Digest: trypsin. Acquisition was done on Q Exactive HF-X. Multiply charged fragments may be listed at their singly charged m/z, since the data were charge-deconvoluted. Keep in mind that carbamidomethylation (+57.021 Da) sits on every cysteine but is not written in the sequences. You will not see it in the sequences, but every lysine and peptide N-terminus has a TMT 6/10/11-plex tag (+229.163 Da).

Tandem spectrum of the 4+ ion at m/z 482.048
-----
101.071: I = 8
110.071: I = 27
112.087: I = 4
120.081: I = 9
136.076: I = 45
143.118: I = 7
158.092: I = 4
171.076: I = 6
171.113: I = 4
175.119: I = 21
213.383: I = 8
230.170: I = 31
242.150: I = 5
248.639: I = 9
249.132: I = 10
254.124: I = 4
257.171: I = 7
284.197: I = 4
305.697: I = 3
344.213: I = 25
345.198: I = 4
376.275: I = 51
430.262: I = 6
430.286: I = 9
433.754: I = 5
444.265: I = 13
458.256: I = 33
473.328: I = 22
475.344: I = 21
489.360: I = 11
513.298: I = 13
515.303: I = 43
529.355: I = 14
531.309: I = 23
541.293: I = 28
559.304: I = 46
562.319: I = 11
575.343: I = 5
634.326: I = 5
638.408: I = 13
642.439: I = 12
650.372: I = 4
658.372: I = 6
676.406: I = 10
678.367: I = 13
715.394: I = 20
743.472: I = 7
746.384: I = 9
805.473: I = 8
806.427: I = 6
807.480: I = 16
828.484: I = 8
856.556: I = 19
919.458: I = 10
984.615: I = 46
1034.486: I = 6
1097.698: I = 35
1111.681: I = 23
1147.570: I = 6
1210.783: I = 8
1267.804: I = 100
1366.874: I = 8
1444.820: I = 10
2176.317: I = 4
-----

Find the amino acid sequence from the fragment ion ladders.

Precursor at m/z 482.048 and 4+, hence neutral mass 1924.163 Da.

From a start of water plus a proton (19.018), the y ions read from the C-terminal end:
y1 376.275: +357.257 = K(+229.16)
y2 473.328: +97.053 = P
y4 743.472: +270.144 = a gap consistent with N + R
y5 856.556: +113.084 = L/I
y6 984.615: +128.059 = Q
y7 1097.698: +113.083 = L/I
y8 1210.783: +113.085 = L/I
y9 1267.804: +57.021 = G
y10 1366.874: +99.070 = V
MH+ - last y ion: 558.30 = a stretch that the mass alone does not identify

With a proton (1.007) as the starting point, the b ladder from the N-terminus reads:
b1 344.213: +343.206 = N with the terminal +229.16
b2 458.256: +114.043 = N
b3 559.304: +101.048 = T
b4 658.372: +99.068 = V
b5 715.394: +57.022 = G
b6 828.484: +113.090 = L/I

From these steps alone: NNTVGLLQL<270.144>PK. Any L could be I.

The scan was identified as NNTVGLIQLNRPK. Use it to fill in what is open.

NR accounts for the 270.144 gap (calc. 270.144).
The peptide's calculated mass is 1924.162 Da.

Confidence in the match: firm
Interpreted peaks:
| m/z | ion |
|---|---|
| 1267.80 | y9 |
| 376.28 | y1 |
| 559.30 | b3 |
| 984.62 | y6 |
| 1097.70 | y7 |
| 458.26 | b2 |
| 230.17 | intact tag |
| 541.29 | b3-H2O |
| 344.21 | b1 |
| 531.31 | a3 |
| 473.33 | y2 |
| 715.39 | b5 |
| 856.56 | y5 |
| 101.07 | immonium Q |
| 1210.78 | y8 |
| 1366.87 | y10 |
| 828.48 | b6 |
| 143.12 | int. GL-CO |
| 743.47 | y4 |
| 430.26 | a2 |
| 658.37 | b4 |
| 242.15 | int. IQ |
| 171.11 | int. GL |
| 284.20 | int. GLI |
| 112.09 | immonium R-NH3 |